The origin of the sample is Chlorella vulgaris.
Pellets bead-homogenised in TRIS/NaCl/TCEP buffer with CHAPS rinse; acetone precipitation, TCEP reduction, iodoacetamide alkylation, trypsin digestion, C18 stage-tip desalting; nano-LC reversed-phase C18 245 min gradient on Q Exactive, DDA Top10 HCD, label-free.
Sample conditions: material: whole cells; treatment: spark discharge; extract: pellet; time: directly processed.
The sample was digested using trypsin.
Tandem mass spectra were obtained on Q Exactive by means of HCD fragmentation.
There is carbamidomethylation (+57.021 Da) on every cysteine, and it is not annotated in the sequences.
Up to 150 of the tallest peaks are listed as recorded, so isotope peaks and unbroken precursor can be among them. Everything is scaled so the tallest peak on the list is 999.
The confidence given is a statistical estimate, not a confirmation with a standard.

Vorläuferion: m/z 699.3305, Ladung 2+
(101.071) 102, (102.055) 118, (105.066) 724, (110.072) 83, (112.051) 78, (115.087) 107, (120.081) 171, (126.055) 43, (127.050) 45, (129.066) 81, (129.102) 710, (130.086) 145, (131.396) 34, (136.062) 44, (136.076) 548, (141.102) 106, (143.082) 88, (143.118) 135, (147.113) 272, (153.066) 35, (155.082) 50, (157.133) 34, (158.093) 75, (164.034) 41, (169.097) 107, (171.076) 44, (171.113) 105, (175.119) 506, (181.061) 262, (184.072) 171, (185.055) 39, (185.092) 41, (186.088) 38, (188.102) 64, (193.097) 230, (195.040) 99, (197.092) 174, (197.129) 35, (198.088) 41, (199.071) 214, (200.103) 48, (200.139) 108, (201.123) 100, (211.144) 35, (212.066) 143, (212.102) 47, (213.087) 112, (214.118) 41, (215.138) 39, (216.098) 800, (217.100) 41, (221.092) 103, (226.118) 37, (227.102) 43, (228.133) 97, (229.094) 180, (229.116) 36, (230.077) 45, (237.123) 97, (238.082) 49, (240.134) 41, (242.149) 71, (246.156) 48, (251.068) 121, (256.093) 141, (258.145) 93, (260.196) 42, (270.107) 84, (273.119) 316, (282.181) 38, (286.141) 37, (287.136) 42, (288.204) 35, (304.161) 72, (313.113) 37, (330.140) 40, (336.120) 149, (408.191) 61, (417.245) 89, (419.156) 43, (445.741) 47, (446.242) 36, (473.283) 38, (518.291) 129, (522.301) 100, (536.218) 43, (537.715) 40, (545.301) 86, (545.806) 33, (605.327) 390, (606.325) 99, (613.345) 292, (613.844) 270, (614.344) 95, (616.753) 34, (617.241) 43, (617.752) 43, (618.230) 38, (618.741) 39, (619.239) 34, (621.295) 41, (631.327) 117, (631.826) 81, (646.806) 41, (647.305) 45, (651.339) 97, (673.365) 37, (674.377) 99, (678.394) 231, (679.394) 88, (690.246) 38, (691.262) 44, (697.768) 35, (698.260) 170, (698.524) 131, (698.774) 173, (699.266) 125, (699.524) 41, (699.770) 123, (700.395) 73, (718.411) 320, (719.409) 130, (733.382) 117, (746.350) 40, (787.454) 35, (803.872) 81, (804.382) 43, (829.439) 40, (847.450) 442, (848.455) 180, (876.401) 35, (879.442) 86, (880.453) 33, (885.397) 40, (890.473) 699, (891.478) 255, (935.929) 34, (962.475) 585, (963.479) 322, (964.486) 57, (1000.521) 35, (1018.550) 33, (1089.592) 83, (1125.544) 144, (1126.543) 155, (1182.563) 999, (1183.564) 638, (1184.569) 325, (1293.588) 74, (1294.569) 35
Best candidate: SQGYDELSTLER (0.99)
Elemental formula: C58H92N16O24 | Precursor error: -0.4 ppm | Backbone bonds with an ion: 10 of 11 | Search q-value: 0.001 | Protein match: Uncharacterized protein (D9Q98_001809, A0A9D4Z053) | Protein's organism: Chlorella vulgaris | Precursor neutral mass: 1396.646 Da
Fragment ions: 175.119 y(1) +R, 304.161 y(2) +E, 417.245 y(3) +L, 518.291 y(4) +T, 605.327 y(5) +S, 718.411 y(6) +L, 847.450 y(7) +E, 962.475 y(8) +D, 1125.544 y(9) +Y, 1182.563 y(10) +G, 216.098 b(2) +SQ, 273.119 b(3) +G, 158.093 y(1)-NH3, 287.136 y(2)-NH3, 829.439 y(7)-H2O, 1293.588 y(11)-NH3, 646.806 y(11)-H2O++, 647.305 y(11)-NH3++, 198.088 b(2)-H2O, 199.071 b(2)-NH3, 256.093 b(3)-NH3, 419.156 b(4)-NH3, 188.102 a(2), 186.088 QG internal, 193.097 GY-CO internal, 197.129 TL-H2O internal, 201.123 LS internal, 215.138 TL internal, 221.092 GY internal, 336.120 GYD internal, 101.071 immonium Q, 102.055 immonium E, 136.076 immonium Y, 217.100 b(2) isotope, 606.325 y(5) isotope, 719.409 y(6) isotope, 848.455 y(7) isotope, 963.479 y(8) isotope, 964.486 y(8) 2nd isotope, 1126.543 y(9) isotope, 1183.564 y(10) isotope, 1184.569 y(10) 2nd isotope